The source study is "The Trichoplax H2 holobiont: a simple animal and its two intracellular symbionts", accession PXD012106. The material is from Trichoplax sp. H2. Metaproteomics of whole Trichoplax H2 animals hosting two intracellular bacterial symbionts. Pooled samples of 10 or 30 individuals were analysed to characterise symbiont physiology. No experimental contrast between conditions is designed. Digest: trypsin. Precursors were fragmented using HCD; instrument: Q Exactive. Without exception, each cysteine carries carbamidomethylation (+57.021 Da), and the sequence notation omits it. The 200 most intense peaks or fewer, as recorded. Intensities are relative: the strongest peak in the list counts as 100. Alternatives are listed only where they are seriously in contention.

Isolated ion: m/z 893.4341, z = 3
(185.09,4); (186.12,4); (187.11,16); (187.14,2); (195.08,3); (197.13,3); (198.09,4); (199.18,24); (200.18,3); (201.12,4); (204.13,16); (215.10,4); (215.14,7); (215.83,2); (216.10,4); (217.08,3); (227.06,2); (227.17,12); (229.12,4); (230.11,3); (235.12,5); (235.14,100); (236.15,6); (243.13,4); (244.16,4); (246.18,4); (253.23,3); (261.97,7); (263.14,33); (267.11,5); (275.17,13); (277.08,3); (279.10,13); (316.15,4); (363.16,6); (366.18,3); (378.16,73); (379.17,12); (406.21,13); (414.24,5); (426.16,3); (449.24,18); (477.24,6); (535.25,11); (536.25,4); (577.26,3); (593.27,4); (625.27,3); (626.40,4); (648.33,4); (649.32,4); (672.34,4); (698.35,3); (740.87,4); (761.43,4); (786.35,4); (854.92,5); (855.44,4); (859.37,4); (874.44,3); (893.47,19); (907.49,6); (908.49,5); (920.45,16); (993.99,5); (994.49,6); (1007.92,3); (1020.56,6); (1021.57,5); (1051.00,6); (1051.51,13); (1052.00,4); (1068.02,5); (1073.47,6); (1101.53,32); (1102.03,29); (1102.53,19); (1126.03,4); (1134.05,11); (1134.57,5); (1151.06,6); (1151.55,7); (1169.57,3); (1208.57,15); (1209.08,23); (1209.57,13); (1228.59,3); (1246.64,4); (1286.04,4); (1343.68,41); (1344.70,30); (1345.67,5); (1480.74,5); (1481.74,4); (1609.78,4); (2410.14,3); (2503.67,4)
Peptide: VYDVTNFMVEHPGGEEILLEMAGK (0.99)
PTMs: none | Monoisotopic mass: 2677.2768 Da | Neutral mass: 2677.280 Da | Residues the ladder does not order: V1-Y2, P12-L18, G23-K24
Fragment annotation: [(204.13, "y2+"), (275.17, "y3+"), (406.21, "y4+"), (535.25, "y5+"), (648.33, "y6+"), (1343.68, "y13+"), (672.34, "y13++"), (1480.74, "y14+"), (740.87, "y14++"), (1609.78, "y15+"), (854.92, "y16++"), (920.45, "y17++"), (993.99, "y18++"), (1051.00, "y19++"), (1101.53, "y20++"), (1151.06, "y21++"), (1208.57, "y22++"), (263.14, "b2+"), (378.16, "b3+"), (477.24, "b4+"), (186.12, "y2-H2O+"), (187.11, "y2-NH3+"), (235.14, "a2+"), (449.24, "a4+"), (198.09, "internal-TN-H2O"), (199.18, "internal-IL-CO"), (201.12, "internal-VT"), (215.10, "internal-DV"), (215.14, "internal-EI-CO"), (216.10, "internal-TN"), (227.17, "internal-IL"), (229.12, "internal-VE"), (235.12, "internal-HP"), (243.13, "internal-EI"), (267.11, "internal-EH"), (279.10, "internal-YD"), (316.15, "internal-DVT"), (363.16, "internal-TNF"), (366.18, "internal-VEH"), (200.18, "internal-IL-CO isotope"), (236.15, "a2+ isotope"), (379.17, "b3+ isotope"), (536.25, "y5+ isotope"), (994.49, "y18++ isotope"), (1051.51, "y19++ isotope"), (1052.00, "y19++ 2nd isotope"), (1102.03, "y20++ isotope"), (1102.53, "y20++ 2nd isotope"), (1151.55, "y21++ isotope"), (1209.08, "y22++ isotope"), (1481.74, "y14+ isotope")]